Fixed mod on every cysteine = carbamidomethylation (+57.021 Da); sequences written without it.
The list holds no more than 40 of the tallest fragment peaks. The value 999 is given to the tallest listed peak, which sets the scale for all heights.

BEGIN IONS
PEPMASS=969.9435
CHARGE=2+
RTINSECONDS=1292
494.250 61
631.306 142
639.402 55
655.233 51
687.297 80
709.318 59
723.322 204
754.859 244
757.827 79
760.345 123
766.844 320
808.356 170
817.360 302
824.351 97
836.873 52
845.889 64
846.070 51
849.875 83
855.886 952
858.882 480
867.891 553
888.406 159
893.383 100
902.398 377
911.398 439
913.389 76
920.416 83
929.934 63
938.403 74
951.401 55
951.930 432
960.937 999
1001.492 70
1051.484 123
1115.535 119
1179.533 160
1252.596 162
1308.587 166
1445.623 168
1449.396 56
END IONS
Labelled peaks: 494.250: y5 | 631.306: y6 | 687.297: b6 | 723.322: b12^2 | 754.859: y13^2 | 757.827: b13-18^2 | 760.345: y7 | 766.844: b13^2 | 808.356: b14-18^2 | 817.360: b14^2 | 824.351: b7 | 855.886: y15^2 | 858.882: b15-18^2 | 867.891: b15^2 | 888.406: y8 | 902.398: b16-18^2 | 911.398: b16^2 | 913.389: y16^2 | 938.403: b8 | 960.937: precursor-18^2 | 1001.492: y9 | 1051.484: b9 | 1115.535: y10 | 1179.533: b10 | 1252.596: y11 | 1308.587: b11 | 1445.623: b12
Best match: LDSDQQHNLQEHSTTSV - firm
Molecular formula: C78H123N25O33
Theoretical neutral mass: 1937.8715 Da
Error: +0.5 ppm
Share of listed intensity explained: 85%
Neutral mass: 1937.872 Da
Order not fixed by the main ion series: S3-D4

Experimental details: Experimental condition: run type: standard. Fragmentation was carried out by HCD. No biological sample was used; the peptides were synthesised.